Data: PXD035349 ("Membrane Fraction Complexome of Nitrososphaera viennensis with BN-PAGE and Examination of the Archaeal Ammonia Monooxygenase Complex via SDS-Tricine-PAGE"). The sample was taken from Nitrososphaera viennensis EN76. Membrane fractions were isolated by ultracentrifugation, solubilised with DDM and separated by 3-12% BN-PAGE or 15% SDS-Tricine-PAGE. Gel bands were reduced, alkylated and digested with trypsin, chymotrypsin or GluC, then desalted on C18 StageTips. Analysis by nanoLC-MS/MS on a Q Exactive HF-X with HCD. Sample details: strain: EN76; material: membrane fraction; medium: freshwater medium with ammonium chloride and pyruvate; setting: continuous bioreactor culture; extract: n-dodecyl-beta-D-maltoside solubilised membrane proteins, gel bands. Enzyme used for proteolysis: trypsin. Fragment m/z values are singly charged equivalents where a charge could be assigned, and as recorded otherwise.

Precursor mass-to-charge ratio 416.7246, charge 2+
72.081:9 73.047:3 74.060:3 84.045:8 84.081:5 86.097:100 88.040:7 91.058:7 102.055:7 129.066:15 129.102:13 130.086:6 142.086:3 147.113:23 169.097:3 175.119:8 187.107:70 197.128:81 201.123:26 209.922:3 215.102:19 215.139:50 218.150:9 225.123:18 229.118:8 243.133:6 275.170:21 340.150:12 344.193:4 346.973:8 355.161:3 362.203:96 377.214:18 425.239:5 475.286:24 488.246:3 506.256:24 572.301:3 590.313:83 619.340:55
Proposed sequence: EIDISGAK 0.99
Modifications: none | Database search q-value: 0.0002 | Source protein: Putative blue (Type 1) copper domain protein (NVIE_027550, A0A060HVG4) | Observed mass: 831.435 Da | Residues the ladder does not order: E1-I2
Peak labels:
imm. L/I: 86.097
y4: 362.203
y6: 590.313
a2: 215.139
y2-NH3: 201.123
y5: 475.286
y1: 147.113
y3: 275.170
b2-H2O: 225.123
int GA: 129.066
y1-H2O: 129.102
b3-H2O: 340.150
y2: 218.150
int ID: 229.118
imm. E-H2O: 84.045
imm. D: 88.040
a1: 102.055
y1-NH3: 130.086
b2: 243.133
imm. K-NH3: 84.081
y4-H2O: 344.193
y6-H2O: 572.301